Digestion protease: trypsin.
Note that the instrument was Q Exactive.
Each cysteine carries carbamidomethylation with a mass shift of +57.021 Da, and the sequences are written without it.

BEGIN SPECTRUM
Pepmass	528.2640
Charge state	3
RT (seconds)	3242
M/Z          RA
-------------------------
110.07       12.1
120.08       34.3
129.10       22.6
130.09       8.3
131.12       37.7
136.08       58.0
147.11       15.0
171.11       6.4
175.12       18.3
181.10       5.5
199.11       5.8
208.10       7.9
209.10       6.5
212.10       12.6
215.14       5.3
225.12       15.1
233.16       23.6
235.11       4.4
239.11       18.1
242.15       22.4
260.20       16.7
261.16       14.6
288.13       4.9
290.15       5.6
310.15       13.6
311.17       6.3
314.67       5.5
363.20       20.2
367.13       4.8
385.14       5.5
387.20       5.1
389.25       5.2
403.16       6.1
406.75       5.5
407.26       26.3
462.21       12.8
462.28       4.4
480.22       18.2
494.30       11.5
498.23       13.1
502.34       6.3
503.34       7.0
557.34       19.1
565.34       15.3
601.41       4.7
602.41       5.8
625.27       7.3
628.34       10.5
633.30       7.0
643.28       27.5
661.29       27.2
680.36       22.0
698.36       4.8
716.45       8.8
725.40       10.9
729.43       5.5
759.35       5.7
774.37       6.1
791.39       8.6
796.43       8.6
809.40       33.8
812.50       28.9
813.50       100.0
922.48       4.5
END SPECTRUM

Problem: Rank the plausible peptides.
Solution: THASTYIEDASFLK (confident)

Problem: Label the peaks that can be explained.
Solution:
110.07 → immonium H
120.08 → immonium F
129.10 → y(1)-H2O
130.09 → y(1)-NH3
136.08 → immonium Y
147.11 → y(1)
209.10 → internal HA
233.16 → internal FL-CO
235.11 → internal SF
239.11 → b(2)
260.20 → y(2)
261.16 → internal FL
310.15 → b(3)
480.22 → b(5)-H2O
494.30 → y(4)
498.23 → b(5)
565.34 → y(5)
633.30 → a(6)
643.28 → b(6)-H2O
661.29 → b(6)
680.36 → y(6)
791.39 → y(7)-H2O
809.40 → y(7)
922.48 → y(8)

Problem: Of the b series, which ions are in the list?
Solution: b2, b3, b5 and b6.

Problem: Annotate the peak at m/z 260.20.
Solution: The annotation at m/z 260.20 is y(2), which stands for the last 2 residues (LK), charge 1+.

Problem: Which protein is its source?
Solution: TonB-dependent receptor (MXAN_4746, Q1D365), residues 866 to 879.

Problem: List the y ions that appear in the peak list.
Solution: y1, y2, y4, y5, y6, y7 and y8.